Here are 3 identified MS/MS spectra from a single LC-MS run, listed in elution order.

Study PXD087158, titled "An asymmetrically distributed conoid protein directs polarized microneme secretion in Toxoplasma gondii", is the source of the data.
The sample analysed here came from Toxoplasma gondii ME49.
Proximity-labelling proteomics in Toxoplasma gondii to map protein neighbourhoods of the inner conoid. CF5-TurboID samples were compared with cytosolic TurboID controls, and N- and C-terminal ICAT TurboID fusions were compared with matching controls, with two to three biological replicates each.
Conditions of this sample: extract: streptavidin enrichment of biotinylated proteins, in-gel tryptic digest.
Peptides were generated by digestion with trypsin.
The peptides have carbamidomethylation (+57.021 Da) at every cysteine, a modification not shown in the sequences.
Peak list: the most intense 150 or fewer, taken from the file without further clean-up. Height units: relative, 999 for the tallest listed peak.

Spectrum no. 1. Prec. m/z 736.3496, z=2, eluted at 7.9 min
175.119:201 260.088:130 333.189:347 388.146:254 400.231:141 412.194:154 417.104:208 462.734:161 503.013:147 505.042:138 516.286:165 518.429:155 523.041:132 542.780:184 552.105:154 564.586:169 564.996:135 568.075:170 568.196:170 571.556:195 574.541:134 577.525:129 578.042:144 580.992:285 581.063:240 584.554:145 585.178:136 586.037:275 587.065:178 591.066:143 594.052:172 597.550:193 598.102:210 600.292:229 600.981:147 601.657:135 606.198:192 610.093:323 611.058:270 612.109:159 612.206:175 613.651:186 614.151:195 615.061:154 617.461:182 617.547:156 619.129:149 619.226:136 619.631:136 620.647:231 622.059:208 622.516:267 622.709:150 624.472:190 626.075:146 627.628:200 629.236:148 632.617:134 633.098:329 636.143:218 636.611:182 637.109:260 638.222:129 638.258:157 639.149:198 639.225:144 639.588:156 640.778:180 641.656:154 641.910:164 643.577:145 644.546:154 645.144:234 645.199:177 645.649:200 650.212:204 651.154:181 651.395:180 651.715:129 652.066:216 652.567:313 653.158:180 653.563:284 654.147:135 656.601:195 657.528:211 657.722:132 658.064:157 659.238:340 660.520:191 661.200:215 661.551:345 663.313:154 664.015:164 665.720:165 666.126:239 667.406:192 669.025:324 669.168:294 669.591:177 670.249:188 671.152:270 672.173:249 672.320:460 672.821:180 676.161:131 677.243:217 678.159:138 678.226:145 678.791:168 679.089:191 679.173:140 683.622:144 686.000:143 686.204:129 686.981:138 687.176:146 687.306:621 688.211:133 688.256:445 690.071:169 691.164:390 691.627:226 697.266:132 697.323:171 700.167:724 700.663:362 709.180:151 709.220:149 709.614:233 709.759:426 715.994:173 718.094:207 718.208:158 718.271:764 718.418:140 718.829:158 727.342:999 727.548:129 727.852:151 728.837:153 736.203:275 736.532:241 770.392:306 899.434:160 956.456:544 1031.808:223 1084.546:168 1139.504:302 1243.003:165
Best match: GAGSDKGEGATAHGTR
Probability correct: 99%
Marked peaks: [(175.119, "y1"), (333.189, "y3"), (770.392, "y8"), (899.434, "y9"), (956.456, "y10"), (1084.546, "y11"), (542.780, "y11^2"), (600.292, "y12^2"), (672.320, "y14^2"), (388.146, "b5"), (1139.504, "b13"), (663.313, "y14-H2O^2"), (640.778, "b15-NH3^2"), (727.342, "precursor-H2O^2"), (672.821, "y14^2 M+1")]

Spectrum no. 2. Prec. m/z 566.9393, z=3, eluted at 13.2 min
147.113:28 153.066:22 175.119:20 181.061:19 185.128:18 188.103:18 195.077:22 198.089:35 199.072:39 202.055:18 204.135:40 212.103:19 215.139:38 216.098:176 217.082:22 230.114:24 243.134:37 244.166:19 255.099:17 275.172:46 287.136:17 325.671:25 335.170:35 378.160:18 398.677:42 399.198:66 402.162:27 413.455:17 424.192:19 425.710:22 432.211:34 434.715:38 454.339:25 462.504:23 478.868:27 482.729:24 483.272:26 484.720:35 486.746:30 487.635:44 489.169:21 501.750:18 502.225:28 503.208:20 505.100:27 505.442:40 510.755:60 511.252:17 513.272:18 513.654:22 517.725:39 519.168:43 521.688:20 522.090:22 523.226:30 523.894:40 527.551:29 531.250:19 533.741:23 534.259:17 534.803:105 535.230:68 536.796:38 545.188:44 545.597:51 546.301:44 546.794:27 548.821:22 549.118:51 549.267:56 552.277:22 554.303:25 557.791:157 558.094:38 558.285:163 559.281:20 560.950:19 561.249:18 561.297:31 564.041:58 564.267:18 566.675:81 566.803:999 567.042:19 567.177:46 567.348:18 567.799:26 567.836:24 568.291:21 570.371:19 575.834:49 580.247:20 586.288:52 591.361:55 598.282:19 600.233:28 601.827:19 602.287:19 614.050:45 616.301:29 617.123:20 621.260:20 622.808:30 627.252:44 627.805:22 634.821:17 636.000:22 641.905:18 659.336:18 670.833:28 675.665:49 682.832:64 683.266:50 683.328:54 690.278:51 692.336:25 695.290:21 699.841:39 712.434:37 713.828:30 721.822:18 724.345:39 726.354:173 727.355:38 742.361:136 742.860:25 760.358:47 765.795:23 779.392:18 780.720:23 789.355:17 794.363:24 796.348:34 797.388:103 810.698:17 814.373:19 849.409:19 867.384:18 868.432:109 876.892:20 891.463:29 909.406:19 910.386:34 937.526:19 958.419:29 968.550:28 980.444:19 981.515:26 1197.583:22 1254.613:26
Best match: SQTQGDTLAAGDAHAAGK
Probability correct: 99%
Marked peaks: [(147.113, "y1"), (204.135, "y2"), (275.172, "y3"), (483.272, "y5"), (554.303, "y6"), (335.170, "y7^2"), (726.354, "y8"), (797.388, "y9"), (399.198, "y9^2"), (868.432, "y10"), (434.715, "y10^2"), (981.515, "y11"), (1197.583, "y13"), (1254.613, "y14"), (627.805, "y14^2"), (742.361, "y16^2"), (216.098, "b2"), (502.225, "b5"), (779.392, "y9-H2O"), (425.710, "y10-H2O^2"), (682.832, "y15-H2O^2"), (198.089, "b2-H2O"), (199.072, "b2-NH3"), (600.233, "b6-NH3"), (814.373, "b8-NH3"), (188.103, "a2"), (287.136, "internal-TQG"), (402.162, "internal-TQGD"), (683.328, "y15-H2O^2 M+1"), (727.355, "y8 M+1"), (742.860, "y16^2 M+1")]

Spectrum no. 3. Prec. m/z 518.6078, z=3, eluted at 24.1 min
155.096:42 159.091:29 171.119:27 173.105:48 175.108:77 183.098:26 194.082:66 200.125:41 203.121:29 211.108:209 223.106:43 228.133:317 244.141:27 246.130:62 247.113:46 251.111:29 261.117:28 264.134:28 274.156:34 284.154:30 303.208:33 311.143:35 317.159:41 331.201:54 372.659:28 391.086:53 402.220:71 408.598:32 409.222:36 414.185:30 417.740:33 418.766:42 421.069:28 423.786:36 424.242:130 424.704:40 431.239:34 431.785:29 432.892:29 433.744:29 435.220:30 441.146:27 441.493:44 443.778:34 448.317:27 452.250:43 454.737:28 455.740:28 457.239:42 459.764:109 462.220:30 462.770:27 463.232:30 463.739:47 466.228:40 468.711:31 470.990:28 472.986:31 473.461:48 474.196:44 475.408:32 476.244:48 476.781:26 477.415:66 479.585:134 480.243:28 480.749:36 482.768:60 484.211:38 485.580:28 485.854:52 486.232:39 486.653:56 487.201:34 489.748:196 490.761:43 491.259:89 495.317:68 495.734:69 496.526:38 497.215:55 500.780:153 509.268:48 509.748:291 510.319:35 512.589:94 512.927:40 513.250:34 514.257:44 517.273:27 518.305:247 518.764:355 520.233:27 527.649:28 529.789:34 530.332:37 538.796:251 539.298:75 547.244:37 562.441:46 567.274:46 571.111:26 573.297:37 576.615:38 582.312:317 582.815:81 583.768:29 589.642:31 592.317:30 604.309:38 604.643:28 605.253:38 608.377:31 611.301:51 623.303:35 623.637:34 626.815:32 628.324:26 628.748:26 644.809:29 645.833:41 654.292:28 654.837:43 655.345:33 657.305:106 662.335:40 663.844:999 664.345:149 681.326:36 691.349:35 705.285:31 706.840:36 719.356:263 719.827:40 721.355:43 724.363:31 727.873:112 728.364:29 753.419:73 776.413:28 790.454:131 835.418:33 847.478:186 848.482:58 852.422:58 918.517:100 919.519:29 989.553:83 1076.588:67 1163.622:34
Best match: VQYSSAAGPYKGGLR
Probability correct: 99%
Marked peaks: [(790.454, "y7"), (847.478, "y8"), (424.242, "y8^2"), (918.517, "y9"), (459.764, "y9^2"), (989.553, "y10"), (1076.588, "y11"), (538.796, "y11^2"), (1163.622, "y12"), (582.312, "y12^2"), (663.844, "y13^2"), (727.873, "y14^2"), (228.133, "b2"), (529.789, "y11-H2O^2"), (654.837, "y13-H2O^2"), (719.356, "y14-NH3^2"), (211.108, "b2-NH3"), (539.298, "y11^2 M+1"), (582.815, "y12^2 M+1"), (664.345, "y13^2 M+1"), (848.482, "y8 M+1"), (919.519, "y9 M+1")]